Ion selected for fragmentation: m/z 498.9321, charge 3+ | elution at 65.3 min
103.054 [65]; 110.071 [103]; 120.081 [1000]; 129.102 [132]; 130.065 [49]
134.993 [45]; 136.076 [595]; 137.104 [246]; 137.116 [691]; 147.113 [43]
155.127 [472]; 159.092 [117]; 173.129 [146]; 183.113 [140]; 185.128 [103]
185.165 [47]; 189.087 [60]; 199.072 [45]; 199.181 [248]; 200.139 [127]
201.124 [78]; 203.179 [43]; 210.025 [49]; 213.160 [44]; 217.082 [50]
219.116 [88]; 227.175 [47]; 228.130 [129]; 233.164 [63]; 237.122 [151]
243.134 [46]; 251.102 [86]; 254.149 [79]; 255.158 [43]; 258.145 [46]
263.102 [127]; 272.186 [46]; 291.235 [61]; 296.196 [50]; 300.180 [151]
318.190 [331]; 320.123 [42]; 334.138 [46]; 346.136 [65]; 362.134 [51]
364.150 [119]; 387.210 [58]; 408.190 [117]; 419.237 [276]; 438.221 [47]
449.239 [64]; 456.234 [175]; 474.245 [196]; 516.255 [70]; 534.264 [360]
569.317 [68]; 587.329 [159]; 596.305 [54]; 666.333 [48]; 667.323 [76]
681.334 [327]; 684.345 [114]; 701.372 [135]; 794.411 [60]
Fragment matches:
155.127 y1 +K[+8.0142]
318.190 y2 +Y
419.237 y3 +T
534.264 y4 +D
681.334 y5 +F
794.411 y6 +L
300.180 b2 +K[+8.0142]Y
387.210 b3 +S
474.245 b4 +S
587.329 b5 +L
701.372 b6 +N
137.116 y1-H2O
516.255 y4-H2O
456.234 b4-H2O
569.317 b5-H2O
684.345 b6-NH3
272.186 a2
173.129 internal SL-CO
183.113 internal SL-H2O
189.087 internal DT-CO
199.072 internal DT-H2O
201.124 internal SL
217.082 internal DT
251.102 internal YS
263.102 internal FD
364.150 internal FDT
120.081 imm F
136.076 imm Y
Putative peptide: K[+8.0142]YSSLNLFDTYK[+8.0142] - 99%
Calculated mass: 1493.7737 Da; Precursor mass error: +0.5 ppm; Backbone bonds with an ion: 10 of 11; Source protein: Protein PRRC2A (PRRC2A, P48634); Protein positions: 16-27; Organism: Homo sapiens; Neutral mass: 1493.774 Da

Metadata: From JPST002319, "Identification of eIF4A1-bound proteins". Species sampled: Homo sapiens. The study identifies proteins bound to the translation initiation factor eIF4A1 in HEK293 cells. Lysates from unlabelled naive cells and heavy-labelled cells expressing SBP-tagged eIF4A1 were subjected to streptavidin pulldown and pooled for a single SILAC LC-MS/MS analysis. Proteins were subjected to digestion with trypsin. The mass spectrometer used for acquisition was Q Exactive.